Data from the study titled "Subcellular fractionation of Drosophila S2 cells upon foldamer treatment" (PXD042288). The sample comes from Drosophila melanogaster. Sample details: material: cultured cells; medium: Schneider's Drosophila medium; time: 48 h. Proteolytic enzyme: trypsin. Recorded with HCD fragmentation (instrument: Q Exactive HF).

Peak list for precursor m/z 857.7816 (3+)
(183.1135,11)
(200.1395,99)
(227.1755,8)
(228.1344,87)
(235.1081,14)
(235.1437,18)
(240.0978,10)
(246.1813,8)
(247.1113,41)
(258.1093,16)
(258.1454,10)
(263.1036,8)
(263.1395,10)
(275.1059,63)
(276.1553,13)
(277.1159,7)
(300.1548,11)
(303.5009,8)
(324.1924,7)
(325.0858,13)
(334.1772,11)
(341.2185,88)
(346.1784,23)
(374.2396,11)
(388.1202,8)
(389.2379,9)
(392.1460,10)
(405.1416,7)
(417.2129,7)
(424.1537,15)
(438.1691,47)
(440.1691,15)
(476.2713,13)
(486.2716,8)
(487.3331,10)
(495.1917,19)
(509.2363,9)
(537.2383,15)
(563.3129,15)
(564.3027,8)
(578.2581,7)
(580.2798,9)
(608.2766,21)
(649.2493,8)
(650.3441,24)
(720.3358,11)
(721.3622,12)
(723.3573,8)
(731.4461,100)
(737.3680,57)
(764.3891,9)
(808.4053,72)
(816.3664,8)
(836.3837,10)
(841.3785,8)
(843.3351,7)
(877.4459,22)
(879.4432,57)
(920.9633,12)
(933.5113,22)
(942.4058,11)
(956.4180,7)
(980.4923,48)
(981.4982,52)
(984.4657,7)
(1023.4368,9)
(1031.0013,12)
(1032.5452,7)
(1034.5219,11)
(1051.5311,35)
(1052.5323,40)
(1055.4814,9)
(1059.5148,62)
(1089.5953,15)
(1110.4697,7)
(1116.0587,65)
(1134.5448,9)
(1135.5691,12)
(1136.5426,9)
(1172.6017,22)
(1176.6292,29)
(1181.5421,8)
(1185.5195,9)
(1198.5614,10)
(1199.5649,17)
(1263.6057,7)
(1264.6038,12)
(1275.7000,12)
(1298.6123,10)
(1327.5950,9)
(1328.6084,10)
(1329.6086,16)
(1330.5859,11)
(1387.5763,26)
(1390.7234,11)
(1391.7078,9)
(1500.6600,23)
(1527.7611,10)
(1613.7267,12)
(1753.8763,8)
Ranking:
1. NLILGGYSPEHDVSGVSDPFLQVK, 0.90
Calculated mass: 2570.3017 Da | Error: +8.3 ppm | Explained intensity: 36% | Backbone bonds with an ion: 15 of 23 | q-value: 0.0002 | Protein: AP-1 complex subunit gamma (AP-1gamma, Q7KVR8) | Order taken from the database: N1-L2, G6-Y7, P9-E10, G15-V16, S17-D18, P19-L21, V23-K24
Marked peaks: 200.1395 is a2; 228.1344 is b2; 246.1813 is y2; 324.1924 is b3-NH3; 341.2185 is b3; 374.2396 is y3; 486.2716 is PFLQ internal; 578.2581 is PEHDV internal; 731.4461 is y6; 764.3891 is y14++; 877.4459 is y16++; 920.9633 is y17++; 933.5113 is y8; 1031.0013 is y19++; 1059.5148 is y20++; 1089.5953 is y10; 1116.0587 is y21++; 1172.6017 is y22++; 1176.6292 is y11; 1275.7000 is y12; 1390.7234 is y13; 1527.7611 is y14; 1753.8763 is y16